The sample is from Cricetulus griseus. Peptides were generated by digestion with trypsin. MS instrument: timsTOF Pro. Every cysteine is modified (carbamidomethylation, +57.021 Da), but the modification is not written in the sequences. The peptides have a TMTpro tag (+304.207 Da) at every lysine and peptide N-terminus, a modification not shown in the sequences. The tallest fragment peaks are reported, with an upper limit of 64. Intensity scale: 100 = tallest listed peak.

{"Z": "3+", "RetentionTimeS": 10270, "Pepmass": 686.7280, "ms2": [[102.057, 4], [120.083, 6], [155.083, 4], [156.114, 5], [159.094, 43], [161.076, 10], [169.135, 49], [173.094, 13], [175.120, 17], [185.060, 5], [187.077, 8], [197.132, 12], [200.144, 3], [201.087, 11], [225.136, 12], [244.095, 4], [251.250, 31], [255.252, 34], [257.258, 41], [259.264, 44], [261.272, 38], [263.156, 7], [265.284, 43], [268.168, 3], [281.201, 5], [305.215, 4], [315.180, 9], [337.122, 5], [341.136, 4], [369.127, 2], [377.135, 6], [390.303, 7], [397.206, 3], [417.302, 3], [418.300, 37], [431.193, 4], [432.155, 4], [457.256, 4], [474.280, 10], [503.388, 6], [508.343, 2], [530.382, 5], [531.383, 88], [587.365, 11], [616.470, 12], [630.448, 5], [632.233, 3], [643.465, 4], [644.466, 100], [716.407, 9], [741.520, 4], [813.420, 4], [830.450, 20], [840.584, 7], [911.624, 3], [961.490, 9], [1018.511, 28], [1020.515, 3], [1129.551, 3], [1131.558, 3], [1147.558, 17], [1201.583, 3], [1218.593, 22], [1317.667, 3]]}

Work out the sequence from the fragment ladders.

The neutral mass calculated from the precursor m/z 686.7280 and charge 3+ is 2057.162 Da.

From a start of water plus a proton (19.018), the y ions read from the C-terminal end:
y1 175.120: +156.102 = R
y3 474.280: +299.160 = a gap, perhaps L/I + W
y4 587.365: +113.085 = L/I
y5 716.407: +129.042 = E
y6 830.450: +114.043 = N
y7 961.490: +131.040 = M
y8 1018.511: +57.021 = G
y9 1147.558: +129.047 = E
y10 1218.593: +71.035 = A
y11 1317.667: +99.074 = V
The whole peptide (MH+) lies 740.50 above the last y ion, matching a stretch that the mass alone does not identify

b ladder, starting at 1.007 for a proton, read from the N-terminus:
b1 418.300: +417.293 = L/I with the terminal +304.21
b2 531.383: +113.083 = L/I
b3 644.466: +113.083 = L/I
b4 741.520: +97.054 = P
b5 840.584: +99.064 = V
b6 911.624: +71.040 = A

The steps fix LLLPVAEGMNEL[gap 299.160]R, where a mass stands for residues that they leave open. Any L could be I.

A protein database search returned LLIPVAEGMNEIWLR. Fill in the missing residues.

- WL: calculated 299.163, observed 299.160
The whole peptide comes to 2057.167 Da, against 2057.162 measured.

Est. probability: 0.99
Fragment matches: 644.466 [b3]; 531.383 [b2]; 159.094 [Imm-W]; 418.300 [b1]; 1018.511 [y8]; 1218.593 [y10]; 830.450 [y6]; 175.120 [y1]; 1147.558 [y9]; 616.470 [a3]; 587.365 [y4]; 201.087 [int AE]; 474.280 [y3]; 716.407 [y5]; 961.490 [y7]; 840.584 [b5]; 390.303 [a1]; 503.388 [a2]; 741.520 [b4]; 457.256 [y3-NH3]; 244.095 [int NE]; 432.155 [int EGMN]; 305.215 [whole tag]; 813.420 [y6-NH3]; 911.624 [b6]; 1317.667 [y11]; 397.206 [int PVAE]; 1129.551 [y9-H2O]